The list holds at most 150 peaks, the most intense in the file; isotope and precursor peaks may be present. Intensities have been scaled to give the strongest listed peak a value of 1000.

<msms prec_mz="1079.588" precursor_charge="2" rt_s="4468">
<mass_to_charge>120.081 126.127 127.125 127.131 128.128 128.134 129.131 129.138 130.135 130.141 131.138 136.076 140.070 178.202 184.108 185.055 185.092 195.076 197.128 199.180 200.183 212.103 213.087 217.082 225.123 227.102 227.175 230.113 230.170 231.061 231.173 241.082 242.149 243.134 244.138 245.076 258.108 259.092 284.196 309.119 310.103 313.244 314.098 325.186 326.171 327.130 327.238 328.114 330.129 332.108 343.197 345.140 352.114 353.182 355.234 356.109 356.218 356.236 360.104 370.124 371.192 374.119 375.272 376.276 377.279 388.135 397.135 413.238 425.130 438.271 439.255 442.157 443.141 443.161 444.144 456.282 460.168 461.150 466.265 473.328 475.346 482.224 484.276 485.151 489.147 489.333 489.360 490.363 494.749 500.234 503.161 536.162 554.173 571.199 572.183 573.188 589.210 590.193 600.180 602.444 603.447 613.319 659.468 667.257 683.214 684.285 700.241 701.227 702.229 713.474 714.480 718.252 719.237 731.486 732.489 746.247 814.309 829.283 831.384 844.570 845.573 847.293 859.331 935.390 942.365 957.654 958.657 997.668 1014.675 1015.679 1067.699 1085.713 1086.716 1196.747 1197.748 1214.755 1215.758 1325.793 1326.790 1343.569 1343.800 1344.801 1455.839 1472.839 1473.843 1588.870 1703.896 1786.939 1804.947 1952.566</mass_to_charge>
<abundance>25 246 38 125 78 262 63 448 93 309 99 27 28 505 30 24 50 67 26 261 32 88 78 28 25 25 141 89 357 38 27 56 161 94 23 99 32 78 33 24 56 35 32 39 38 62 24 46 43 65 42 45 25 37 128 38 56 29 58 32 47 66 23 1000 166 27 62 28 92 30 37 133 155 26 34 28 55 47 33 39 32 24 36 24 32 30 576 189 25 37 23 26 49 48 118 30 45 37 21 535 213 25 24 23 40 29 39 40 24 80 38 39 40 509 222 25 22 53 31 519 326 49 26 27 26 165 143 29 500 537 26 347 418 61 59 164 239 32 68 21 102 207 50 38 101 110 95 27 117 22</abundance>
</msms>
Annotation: 376.28 (y1), 489.36 (y2), 602.44 (y3), 731.49 (y4), 844.57 (y5), 957.65 (y6), 1014.68 (y7), 1085.71 (y8), 1214.76 (y9), 1343.80 (y10), 1472.84 (y11), 227.18 (b2), 355.23 (b3), 456.28 (b4), 713.47 (y4-H2O), 1067.70 (y8-H2O), 1196.75 (y9-H2O), 1325.79 (y10-H2O), 438.27 (b4-H2O), 439.26 (b4-NH3), 199.18 (a2), 327.24 (a3), 212.10 (int QT-H2O), 217.08 (int TD), 225.12 (int LE-H2O), 230.11 (int QT), 231.06 (int DD), 241.08 (int EE-H2O), 242.15 (int LQ), 243.13 (int LE), 245.08 (int DE), 258.11 (int EAG), 259.09 (int EE), 284.20 (int GLL), 314.10 (int TDD-H2O), 325.19 (int LQT-H2O), 327.13 (int QTD-H2O), 330.13 (int EEA), 332.11 (int TDD), 343.20 (int LQT), 345.14 (int QTD), 356.11 (int DEE-H2O), 356.22 (int LLE), 360.10 (int DDE), 370.12 (int EEE-H2O), 371.19 (int EAGL), 374.12 (int DEE), 388.14 (int EEE), 413.24 (int GLLE), 460.17 (int QTDD), 461.15 (int TDDE), 489.15 (int DDEE), 503.16 (int DEEE), 230.17 (tag ion), 126.13 (tag reporter), 127.13 (tag reporter), 127.13 (tag reporter), 128.13 (tag reporter), 128.13 (tag reporter), 129.13 (tag reporter), 129.14 (tag reporter), 130.14 (tag reporter), 130.14 (tag reporter), 131.14 (tag reporter), 200.18 (a2 iso1), 231.17 (tag ion iso1), 244.14 (int LE iso1), 356.24 (b3 iso1), 377.28 (y1 iso1), 490.36 (y2 iso1), 603.45 (y3 iso1), 714.48 (y4-H2O iso1), 732.49 (y4 iso1), 845.57 (y5 iso1), 958.66 (y6 iso1), 1015.68 (y7 iso1), 1086.72 (y8 iso1), 1197.75 (y9-H2O iso1), 1215.76 (y9 iso1)
Suggested sequence: LLQTDDEEEAGLLELLK[TMT6plex], 99%
Calculated monoisotopic mass: 2157.1619 Da | Share of listed intensity explained: 76% | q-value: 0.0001 | Protein's organism: Mus musculus | Precursor neutral mass: 2157.161 Da | Order not shown by the fragments: none

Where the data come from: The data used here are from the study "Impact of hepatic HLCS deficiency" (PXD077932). Sample organism: Mus musculus. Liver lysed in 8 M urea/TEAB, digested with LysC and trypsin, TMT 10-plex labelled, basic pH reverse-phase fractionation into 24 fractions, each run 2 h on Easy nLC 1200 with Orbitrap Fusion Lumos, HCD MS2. The protease here was trypsin. Instrument: Orbitrap Fusion Lumos, HCD.